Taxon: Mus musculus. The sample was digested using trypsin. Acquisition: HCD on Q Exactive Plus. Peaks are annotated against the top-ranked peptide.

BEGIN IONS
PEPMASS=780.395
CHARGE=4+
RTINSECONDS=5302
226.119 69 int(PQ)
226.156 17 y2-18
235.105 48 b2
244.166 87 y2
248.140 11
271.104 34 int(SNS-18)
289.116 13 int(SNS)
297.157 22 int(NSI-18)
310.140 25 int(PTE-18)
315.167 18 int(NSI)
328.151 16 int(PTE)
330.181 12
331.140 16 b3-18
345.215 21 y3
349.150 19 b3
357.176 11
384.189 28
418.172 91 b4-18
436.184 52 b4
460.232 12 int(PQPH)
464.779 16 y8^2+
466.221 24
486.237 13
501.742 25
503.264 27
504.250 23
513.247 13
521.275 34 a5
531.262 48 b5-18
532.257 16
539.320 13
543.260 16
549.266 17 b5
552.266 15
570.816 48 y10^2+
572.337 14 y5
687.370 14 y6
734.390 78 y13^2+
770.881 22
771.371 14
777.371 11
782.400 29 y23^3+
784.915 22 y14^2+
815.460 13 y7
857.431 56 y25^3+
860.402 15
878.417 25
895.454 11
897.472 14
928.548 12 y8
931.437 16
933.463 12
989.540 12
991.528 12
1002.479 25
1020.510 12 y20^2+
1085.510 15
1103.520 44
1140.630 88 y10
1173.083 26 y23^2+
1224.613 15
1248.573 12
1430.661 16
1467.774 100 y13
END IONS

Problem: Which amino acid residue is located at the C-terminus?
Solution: Lysine, i.e. K.

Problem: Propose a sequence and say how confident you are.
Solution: FSNSIPQPHAGNSAAATPTEPDLKDQVTPK, 99%

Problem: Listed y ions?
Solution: y2, y3, y5, y6, y7, y8, y10, y13, y14, y20, y23 and y25.

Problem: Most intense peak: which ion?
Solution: The peak at m/z 1467.774 belongs to y13, i.e. the last 13 residues (PTEPDLKDQVTPK), charge 1+.

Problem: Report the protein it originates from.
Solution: 28S rRNA (cytosine-C(5))-methyltransferase (Nop2, Q922K7), residues 572 to 601.